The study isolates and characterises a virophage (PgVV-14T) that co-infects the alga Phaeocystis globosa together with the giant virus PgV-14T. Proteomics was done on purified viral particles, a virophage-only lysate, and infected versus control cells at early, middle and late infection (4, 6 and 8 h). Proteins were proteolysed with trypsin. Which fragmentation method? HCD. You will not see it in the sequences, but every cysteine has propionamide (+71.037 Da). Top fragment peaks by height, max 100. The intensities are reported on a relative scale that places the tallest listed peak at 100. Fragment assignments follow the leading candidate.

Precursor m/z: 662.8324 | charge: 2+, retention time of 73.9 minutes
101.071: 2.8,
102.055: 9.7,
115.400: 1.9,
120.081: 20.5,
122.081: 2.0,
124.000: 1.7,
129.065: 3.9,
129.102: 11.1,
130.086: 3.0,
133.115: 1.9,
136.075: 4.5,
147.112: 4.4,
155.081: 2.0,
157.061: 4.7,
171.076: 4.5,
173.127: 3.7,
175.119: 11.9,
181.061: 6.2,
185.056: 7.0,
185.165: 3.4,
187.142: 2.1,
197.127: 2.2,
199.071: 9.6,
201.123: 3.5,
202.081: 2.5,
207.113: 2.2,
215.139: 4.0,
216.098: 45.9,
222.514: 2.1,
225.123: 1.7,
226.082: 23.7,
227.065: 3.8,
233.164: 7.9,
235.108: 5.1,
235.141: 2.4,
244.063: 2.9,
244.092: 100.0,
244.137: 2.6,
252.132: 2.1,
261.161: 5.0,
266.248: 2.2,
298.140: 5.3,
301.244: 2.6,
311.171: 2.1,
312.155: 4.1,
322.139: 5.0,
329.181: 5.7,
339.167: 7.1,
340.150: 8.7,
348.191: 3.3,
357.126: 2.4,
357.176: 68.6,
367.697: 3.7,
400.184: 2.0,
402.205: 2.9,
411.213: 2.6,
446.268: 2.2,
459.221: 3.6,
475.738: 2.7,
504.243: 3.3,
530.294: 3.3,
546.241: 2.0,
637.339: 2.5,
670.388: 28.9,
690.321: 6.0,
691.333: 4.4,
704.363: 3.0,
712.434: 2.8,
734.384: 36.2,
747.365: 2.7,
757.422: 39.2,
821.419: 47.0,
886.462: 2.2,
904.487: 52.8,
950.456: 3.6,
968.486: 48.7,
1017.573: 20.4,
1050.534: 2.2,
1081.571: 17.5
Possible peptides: unassigned
Neutral mass: 1323.650 Da